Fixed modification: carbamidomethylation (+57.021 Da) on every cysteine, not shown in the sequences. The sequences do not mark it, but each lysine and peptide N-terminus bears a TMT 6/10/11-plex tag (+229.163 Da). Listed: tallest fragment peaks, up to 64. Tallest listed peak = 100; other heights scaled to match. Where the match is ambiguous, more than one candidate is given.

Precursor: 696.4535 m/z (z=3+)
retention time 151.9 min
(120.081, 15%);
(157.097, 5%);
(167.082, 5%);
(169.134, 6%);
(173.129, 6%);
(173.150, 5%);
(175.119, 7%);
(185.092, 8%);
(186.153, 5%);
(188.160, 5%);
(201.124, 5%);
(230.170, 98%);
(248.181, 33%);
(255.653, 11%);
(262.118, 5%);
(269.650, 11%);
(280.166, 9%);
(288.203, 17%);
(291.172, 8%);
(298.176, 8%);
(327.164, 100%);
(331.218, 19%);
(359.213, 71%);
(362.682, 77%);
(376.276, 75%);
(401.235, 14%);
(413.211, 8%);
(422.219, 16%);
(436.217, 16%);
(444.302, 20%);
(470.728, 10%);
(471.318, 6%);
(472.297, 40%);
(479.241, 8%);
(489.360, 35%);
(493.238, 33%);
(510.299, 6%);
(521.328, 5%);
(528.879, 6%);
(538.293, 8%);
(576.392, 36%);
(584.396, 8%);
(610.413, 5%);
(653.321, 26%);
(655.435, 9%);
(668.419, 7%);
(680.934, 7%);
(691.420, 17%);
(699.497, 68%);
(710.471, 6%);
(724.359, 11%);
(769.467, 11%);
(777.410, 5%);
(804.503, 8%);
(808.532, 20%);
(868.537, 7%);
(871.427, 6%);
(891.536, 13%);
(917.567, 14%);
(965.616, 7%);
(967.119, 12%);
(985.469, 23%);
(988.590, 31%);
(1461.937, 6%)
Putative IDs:
1. EIPVTVYKPIIK | 99%
Modifications: only the fixed ones; Intensity explained: 43%; Backbone bonds with an ion: 9 of 11; Taxon: Homo sapiens; Order not shown by the fragments: P3-V4, P9-I10
Peak annotations:
  230.17 cleaved tag
  376.28 y1+
  359.21 b1+
  699.50 y4+
  472.30 b2+
  489.36 y2+
  808.53 y10++
  444.30 a2+
  331.22 a1+
  917.57 int. PVTVYK
  769.47 b5+
  280.17 int. PVT-H2O
  298.18 int. PVT
  868.54 b6+
  668.42 b4+
  528.88 y5++
  710.47 y8++
  610.41 y6++
Probably co-isolated: GNHDAFNIPSLDSIK/3 at m/z 696.05, with b2+ 401.24, b3+ 538.29, y3+ 576.39, b4+ 653.32, y4+ 691.42, b5+ 724.36, y5+ 804.50, b6+ 871.43, y6+ 891.54, b7+ 985.47, y7+ 988.59

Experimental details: Organism of origin: Homo sapiens. The sample: material: lung tissue; clinical group: never-smoker lung adenocarcinoma without EGFR or ALK alteration; extract: tryptic peptides, high-pH reversed-phase fraction, global proteome; fraction: 23. Digestion was done with trypsin. The instrument in this experiment was Q Exactive; ions were fragmented by HCD.